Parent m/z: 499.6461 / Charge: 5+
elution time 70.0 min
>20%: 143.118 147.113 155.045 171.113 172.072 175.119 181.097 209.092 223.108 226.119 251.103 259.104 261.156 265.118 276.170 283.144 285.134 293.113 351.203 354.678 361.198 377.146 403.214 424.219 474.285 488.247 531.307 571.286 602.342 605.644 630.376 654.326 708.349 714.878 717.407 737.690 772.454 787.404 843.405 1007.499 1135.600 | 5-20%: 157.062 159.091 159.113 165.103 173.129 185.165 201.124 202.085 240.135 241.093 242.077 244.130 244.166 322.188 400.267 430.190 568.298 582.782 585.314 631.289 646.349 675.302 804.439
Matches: {"IGNSYFKEEQYKDAIHFYNK": 0.90}
Formula: C116H164N28O34; Mass error: -0.9 ppm; From protein: Stress-induced-phosphoprotein 1 (STIP1, F7E1X2); Taxon: Equus caballus; Precursor neutral mass: 2493.194 Da; Stretches of unproven order: I1-G2, N3-Y11, D13-I15
Peak assignments: 708.349 y5, 571.286 y4, 143.118 a2, 147.113 y1, 261.156 y2, 424.219 y3, 1007.499 y8, 354.678 y5^2+, 1135.600 y9, 259.104 internal-GNS, 171.113 b2, 568.298 y9^2+, 244.130 y2-NH3, 322.188 internal-AIH, 241.093 internal-GNS-H2O

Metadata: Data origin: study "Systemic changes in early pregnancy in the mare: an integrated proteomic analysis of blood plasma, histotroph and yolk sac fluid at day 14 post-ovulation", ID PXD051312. Taxonomy: Equus caballus. The digesting enzyme was trypsin. Fragmentation: HCD.